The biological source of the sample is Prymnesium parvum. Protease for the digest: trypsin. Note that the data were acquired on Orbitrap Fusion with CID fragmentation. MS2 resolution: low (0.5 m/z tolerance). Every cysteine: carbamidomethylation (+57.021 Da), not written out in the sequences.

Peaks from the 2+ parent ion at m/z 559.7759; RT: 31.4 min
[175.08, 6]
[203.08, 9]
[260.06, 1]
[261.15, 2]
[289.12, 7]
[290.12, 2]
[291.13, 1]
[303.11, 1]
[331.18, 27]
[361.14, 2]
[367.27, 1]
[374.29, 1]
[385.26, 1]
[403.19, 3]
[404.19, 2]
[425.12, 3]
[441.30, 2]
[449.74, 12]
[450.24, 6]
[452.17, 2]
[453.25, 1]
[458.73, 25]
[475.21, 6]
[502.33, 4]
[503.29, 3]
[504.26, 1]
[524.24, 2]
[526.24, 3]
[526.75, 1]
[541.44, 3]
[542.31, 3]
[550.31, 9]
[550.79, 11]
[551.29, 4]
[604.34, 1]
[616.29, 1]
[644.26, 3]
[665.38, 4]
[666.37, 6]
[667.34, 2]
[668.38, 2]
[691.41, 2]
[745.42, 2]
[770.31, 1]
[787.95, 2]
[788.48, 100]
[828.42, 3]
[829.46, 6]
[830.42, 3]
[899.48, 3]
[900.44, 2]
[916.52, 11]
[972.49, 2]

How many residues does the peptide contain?
Peptide length = 10 residues.

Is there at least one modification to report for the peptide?
No.

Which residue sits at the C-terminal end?
K = lysine.

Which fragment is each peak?
261.15 y(2) +NK, 374.29 y(3) +L, 475.21 y(4) +T, 788.48 y(7) +PSE, 916.52 y(8) +Q, 458.73 y(8)(2+), 524.24 y(9)(2+) +M, 203.08 b(2) +AM, 331.18 b(3) +Q, 644.26 b(6) +PSE, 972.49 b(9) +TLN, 899.48 y(8)-NH3, 449.74 y(8)-H2O(2+), 175.08 a(2), 550.79 precursor-H2O(2+), 900.44 y(8)-NH3 13C

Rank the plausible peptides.
AMQPSETLNK, firm

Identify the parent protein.
Isocitrate dehydrogenase (NADP(+)) (AB1Y20_004663, A0AB34IZW7), residues 734 to 743.

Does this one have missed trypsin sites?
The peptide contains none.